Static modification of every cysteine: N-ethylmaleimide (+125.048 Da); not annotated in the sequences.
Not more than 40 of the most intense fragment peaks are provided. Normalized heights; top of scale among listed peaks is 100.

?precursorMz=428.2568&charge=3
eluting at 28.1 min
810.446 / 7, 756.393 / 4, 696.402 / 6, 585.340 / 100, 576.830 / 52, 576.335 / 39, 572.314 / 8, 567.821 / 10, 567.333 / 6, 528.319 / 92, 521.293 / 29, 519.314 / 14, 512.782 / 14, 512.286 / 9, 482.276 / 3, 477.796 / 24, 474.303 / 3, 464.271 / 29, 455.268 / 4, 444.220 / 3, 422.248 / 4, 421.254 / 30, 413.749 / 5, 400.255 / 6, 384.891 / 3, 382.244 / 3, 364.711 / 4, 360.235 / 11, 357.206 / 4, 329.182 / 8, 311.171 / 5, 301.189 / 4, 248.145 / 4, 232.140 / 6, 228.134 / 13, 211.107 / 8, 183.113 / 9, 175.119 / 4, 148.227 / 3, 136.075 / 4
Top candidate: INTLIRPDGRK
Confidence: 99%
Chemical formula: C55H99N19O16; Monoisotopic mass: 1281.7517 Da; Precursor mass error: -2.4 ppm; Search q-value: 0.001; Neutral mass: 1281.749 Da
Peak annotations:
b2-NH3	211.107
b2	228.134
a3	301.189
b3-H2O	311.171
b3	329.182
y3	360.235
y6²⁺	364.711
y7²⁺	421.254
y8²⁺	477.796
y9-H2O²⁺	519.314
y9²⁺	528.319
y5	572.314
y10-H2O²⁺	576.335
y10-NH3²⁺	576.830
y10²⁺	585.340

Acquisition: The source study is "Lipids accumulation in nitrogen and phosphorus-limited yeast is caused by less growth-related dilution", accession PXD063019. Species in the dataset: Yarrowia lipolytica and Rhodotorula toruloides. Protease for the digest: trypsin. How were the ions fragmented? By HCD.